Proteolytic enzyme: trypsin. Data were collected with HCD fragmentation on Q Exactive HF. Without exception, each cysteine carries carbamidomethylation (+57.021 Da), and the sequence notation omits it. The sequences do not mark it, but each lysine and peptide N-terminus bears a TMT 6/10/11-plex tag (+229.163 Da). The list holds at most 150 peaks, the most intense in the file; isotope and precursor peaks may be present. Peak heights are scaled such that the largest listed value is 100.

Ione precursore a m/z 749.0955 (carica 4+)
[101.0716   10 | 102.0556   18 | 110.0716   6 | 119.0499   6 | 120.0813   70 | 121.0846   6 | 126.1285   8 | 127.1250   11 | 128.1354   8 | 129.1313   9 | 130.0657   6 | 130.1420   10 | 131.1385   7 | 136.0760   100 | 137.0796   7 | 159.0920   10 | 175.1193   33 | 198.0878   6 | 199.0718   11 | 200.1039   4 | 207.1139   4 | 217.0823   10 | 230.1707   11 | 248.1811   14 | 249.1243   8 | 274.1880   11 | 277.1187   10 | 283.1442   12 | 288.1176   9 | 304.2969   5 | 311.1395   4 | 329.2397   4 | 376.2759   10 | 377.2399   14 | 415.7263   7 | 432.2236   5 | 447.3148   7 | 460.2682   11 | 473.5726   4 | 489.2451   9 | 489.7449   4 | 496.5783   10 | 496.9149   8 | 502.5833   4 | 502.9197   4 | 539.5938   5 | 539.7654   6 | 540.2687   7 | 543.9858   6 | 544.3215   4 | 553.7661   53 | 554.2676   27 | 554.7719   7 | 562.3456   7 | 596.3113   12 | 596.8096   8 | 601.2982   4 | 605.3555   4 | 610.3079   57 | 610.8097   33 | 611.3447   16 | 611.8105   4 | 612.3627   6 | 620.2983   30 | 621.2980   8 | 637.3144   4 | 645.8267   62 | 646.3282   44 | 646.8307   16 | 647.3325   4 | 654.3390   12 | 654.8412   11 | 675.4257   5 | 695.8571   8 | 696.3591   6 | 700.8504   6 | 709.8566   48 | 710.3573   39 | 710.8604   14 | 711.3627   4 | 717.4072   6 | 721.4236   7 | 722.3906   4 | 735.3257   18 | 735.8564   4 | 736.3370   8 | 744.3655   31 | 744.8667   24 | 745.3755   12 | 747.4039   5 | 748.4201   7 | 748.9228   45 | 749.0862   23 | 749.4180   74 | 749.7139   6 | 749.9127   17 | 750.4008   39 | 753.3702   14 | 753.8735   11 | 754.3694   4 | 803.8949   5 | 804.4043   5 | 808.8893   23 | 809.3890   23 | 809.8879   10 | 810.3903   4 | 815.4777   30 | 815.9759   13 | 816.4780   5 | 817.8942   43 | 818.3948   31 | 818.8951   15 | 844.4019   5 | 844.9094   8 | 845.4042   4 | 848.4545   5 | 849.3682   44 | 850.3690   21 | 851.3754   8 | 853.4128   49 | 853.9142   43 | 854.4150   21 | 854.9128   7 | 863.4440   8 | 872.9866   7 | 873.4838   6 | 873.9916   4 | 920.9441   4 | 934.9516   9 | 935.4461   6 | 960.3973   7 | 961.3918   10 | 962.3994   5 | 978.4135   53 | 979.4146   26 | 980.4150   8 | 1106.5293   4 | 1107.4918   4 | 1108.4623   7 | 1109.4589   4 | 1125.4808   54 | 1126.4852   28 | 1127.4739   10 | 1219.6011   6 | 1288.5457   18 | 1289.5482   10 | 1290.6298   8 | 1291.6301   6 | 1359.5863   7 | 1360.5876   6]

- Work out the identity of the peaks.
  - y1, 175.1193
- y2, 274.1880
- y3, 460.2682
- y4, 620.2983
- y5, 735.3257
- y6, 849.3682
- y7, 978.4135
- y8, 1125.4808
- y9, 1288.5457
- y10, 1359.5863
- b1, 377.2399
- b5, 863.4440
- b5^2, 432.2236
- b6^2, 489.2451
- b7, 1106.5293
- b7^2, 553.7661
- b8, 1219.6011
- b8^2, 610.3079
- b9^2, 645.8267
- b10^2, 709.8566
- b10^3, 473.5726
- b11^2, 753.3702
- b11^3, 502.5833
- b12^2, 817.8942
- b13^2, 853.4128
- b14^2, 934.9516
- y7-18, 960.3973
- y7-17, 961.3918
- y8-17, 1108.4623
- b8-18^2, 601.2982
- b9-17^2, 637.3144
- b10-18^2, 700.8504
- b11-18^2, 744.3655
- b12-18^2, 808.8893
- b13-18^2, 844.4019
- internal SE-18, 199.0718
- internal AQ, 200.1039
- internal SE, 217.0823
- internal FE-28, 249.1243
- internal FE, 277.1187
- internal YF-28, 283.1442
- internal SEA, 288.1176
- internal YF, 311.1395
- immonium Q, 101.0716
- immonium E, 102.0556
- immonium H, 110.0716
- immonium F, 120.0813
- immonium Y, 136.0760
- immonium W, 159.0920
- cleaved tag, 230.1707
- tag reporter, 126.1285
- tag reporter, 127.1250
- tag reporter, 128.1354
- tag reporter, 129.1313
- tag reporter, 130.1420
- tag reporter, 131.1385
- immonium F iso1, 121.0846
- immonium Y iso1, 137.0796
- b6^2 iso1, 489.7449
- b11^3 iso1, 502.9197
- b7^2 iso1, 554.2676
- b7^2 iso2, 554.7719
- b8^2 iso1, 610.8097
- y4 iso1, 621.2980
- b9^2 iso1, 646.3282
- b9^2 iso2, 646.8307
- b9^2 iso3, 647.3325
- b10^2 iso1, 710.3573
- b10^2 iso2, 710.8604
- b10^2 iso3, 711.3627
- b11-18^2 iso1, 744.8667
- b11^2 iso1, 753.8735
- b11^2 iso2, 754.3694
- b12-18^2 iso1, 809.3890
- b12-18^2 iso2, 809.8879
- b12-18^2 iso3, 810.3903
- b12^2 iso1, 818.3948
- b12^2 iso2, 818.8951
- b13-18^2 iso1, 844.9094
- b13-18^2 iso2, 845.4042
- y6 iso1, 850.3690
- y6 iso2, 851.3754
- b13^2 iso1, 853.9142
- b13^2 iso2, 854.4150
- b13^2 iso3, 854.9128
- b14^2 iso1, 935.4461
- y7-17 iso1, 962.3994
- y7 iso1, 979.4146
- y7 iso2, 980.4150
- y8-17 iso1, 1109.4589
- y8 iso1, 1126.4852
- y9 iso1, 1289.5482
- y10 iso1, 1360.5876

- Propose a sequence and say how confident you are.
  FPHHDNELAQSEAYFENDCWVR
Estimated confidence: 99%

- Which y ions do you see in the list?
  y1, y2, y3, y4, y5, y6, y7, y8, y9 and y10.

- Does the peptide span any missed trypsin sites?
  The peptide contains none.